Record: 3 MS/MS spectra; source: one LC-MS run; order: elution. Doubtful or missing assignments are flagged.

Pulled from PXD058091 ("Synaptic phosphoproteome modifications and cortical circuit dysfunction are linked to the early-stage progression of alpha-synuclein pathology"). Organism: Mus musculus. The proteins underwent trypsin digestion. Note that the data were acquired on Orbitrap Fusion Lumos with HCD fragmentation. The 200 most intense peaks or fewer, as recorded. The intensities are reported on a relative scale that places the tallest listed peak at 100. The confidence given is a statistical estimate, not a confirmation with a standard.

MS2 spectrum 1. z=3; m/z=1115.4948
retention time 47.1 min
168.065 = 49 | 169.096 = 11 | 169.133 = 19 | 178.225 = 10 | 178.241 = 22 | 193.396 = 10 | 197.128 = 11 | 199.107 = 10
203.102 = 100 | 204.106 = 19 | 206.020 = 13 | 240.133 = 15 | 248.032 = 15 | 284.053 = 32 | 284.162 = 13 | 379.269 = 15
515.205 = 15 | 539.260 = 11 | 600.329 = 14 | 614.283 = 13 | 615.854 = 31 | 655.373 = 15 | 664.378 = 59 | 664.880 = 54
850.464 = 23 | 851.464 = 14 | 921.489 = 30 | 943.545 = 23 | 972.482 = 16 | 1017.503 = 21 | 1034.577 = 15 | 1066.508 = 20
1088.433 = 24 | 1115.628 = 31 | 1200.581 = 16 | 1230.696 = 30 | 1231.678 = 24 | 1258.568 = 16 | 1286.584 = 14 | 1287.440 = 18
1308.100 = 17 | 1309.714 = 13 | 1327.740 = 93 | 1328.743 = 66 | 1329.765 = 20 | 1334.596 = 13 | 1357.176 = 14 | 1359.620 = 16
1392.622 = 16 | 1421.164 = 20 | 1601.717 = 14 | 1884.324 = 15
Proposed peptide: GSETS[Phospho]AVVTEEDDDDEDAAPPVIAPRPDHTK via the M+1 peak
Est. probability: 40%
Not ruled out: GS[Phospho]ETSAVVTEEDDDDEDAAPPVIAPRPDHTK via the M+1 peak, probability 25%; GSET[Phospho]SAVVTEEDDDDEDAAPPVIAPRPDHTK via the M+1 peak, probability 20%; other, probability 15%
Neutral mass: 3343.463 Da (M+1 peak)
Fragment annotation, assuming the first:
int AAP	240.133
b6-H3PO4	515.205
b7-H3PO4	614.283
y11^2+	615.854
y12-H2O^2+	655.373
y12^2+	664.378
y12^2+ isotope	664.880
y7	850.464
y7 isotope	851.464
y8	921.489
y18^2+	972.482
y9	1034.577
y11	1230.696
y23-NH3^2+	1258.568
y24-NH3^2+	1308.100
y12	1327.740
y12 isotope	1328.743

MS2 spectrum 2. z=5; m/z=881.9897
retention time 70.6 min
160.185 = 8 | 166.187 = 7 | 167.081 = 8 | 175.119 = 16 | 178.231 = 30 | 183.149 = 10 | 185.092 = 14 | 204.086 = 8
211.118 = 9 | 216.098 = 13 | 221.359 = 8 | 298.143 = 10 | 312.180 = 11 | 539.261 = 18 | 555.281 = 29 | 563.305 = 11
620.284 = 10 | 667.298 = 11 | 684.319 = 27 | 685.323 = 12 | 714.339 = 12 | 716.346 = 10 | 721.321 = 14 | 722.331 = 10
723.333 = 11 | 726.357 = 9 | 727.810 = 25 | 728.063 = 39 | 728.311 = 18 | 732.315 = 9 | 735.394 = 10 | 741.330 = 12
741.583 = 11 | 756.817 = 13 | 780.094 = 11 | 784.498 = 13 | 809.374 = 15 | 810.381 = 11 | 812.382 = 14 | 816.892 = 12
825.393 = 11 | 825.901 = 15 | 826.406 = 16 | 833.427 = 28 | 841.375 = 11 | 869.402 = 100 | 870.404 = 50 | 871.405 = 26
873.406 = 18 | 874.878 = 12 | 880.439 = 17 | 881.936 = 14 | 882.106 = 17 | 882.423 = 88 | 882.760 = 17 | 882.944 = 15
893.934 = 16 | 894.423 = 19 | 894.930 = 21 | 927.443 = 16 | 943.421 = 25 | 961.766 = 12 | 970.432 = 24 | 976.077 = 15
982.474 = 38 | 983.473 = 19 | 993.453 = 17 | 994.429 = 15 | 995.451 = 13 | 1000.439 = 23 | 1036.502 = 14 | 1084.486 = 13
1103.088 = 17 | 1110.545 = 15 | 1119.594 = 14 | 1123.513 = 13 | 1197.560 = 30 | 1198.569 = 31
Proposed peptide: ARSASQDRLEDVT[Phospho]THHPWPC[Carbamidomethyl]S[Phospho]TSQDALSQLGQEGWHR via the M+2 peak
Est. probability: 10%
Not ruled out: ARSASQDRLEDVT[Phospho]THHPWPC[Carbamidomethyl]STS[Phospho]QDALSQLGQEGWHR via the M+2 peak, probability 10%; ARSASQDRLEDVTT[Phospho]HHPWPC[Carbamidomethyl]S[Phospho]TSQDALSQLGQEGWHR via the M+2 peak, probability 10%; ARSASQDRLEDVTT[Phospho]HHPWPC[Carbamidomethyl]STS[Phospho]QDALSQLGQEGWHR via the M+2 peak, probability 10%; other, probability 60%
Neutral mass: 4404.912 Da (M+2 peak)
Fragment annotation, assuming the first:
y1	175.119
b2-NH3	211.118
y2	312.180
y4	555.281
y5-NH3	667.298
y5	684.319
y5 isotope	685.323
b7	716.346
b18^3+	723.333
y6	812.382
b15-H3PO4^2+	825.393
b15-H3PO4^2+ isotope	825.901
b15-H3PO4^2+ 2nd isotope	826.406
y7	869.402
y7 isotope	870.404
y7 2nd isotope	871.405
b16-H3PO4^2+	893.934
y8	982.474
y8 isotope	983.473
b18^2+	1084.486
y9	1110.545
y10	1197.560
y10 isotope	1198.569

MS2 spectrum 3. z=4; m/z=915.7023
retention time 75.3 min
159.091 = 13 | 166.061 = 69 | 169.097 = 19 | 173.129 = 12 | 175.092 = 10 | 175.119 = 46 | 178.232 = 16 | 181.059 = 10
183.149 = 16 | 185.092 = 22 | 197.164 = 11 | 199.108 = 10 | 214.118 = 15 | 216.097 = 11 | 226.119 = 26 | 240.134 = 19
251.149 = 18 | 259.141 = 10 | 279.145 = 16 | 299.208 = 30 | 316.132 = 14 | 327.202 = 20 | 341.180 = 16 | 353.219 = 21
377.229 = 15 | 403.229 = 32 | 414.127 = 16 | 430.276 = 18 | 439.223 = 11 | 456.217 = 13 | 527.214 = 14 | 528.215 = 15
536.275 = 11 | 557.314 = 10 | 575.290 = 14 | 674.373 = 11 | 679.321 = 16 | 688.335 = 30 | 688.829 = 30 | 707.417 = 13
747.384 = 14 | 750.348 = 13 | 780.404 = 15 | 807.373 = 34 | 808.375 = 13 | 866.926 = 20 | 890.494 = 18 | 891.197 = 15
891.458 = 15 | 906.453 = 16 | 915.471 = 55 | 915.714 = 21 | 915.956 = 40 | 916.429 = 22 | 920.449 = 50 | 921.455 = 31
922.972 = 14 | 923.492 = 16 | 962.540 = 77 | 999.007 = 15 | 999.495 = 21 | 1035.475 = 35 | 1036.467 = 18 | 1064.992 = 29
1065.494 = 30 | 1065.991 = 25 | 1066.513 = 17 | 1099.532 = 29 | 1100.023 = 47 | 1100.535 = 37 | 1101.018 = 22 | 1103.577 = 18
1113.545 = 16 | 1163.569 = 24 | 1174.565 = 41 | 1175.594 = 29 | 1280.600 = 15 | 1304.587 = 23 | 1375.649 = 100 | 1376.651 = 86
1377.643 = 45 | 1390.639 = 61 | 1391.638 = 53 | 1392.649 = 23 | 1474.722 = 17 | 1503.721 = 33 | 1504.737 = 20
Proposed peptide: LPGHS[Phospho]TILNSTKLPSSDNLQVPDKDLGTMDVER via the M+2 peak
Est. probability: 25%
Not ruled out: LPGHSTILNSTKLPS[Phospho]SDNLQVPDKDLGTMDVER via the M+2 peak, probability 20%; LPGHST[Phospho]ILNSTKLPSSDNLQVPDKDLGTMDVER via the M+2 peak, probability 15%; LPGHSTILNSTKLPSS[Phospho]DNLQVPDKDLGTMDVER via the M+2 peak, probability 15%; other, probability 25%
Neutral mass: 3658.780 Da (M+2 peak)
Fragment annotation, assuming the first:
y1	175.119
a2	183.149
int PDK	341.180
y3	403.229
b6-H3PO4	575.290
y12-H2O^2+	679.321
y12^2+	688.335
y6	750.348
y16-H2O^2+	906.453
y8	920.449
y8 isotope	921.455
b18-H3PO4^2+	922.972
y9	1035.475
y20-NH3^2+	1100.023
b11-H3PO4	1103.577
y10	1163.569
y12	1375.649
y12 isotope	1376.651
y12 2nd isotope	1377.643
y13	1474.722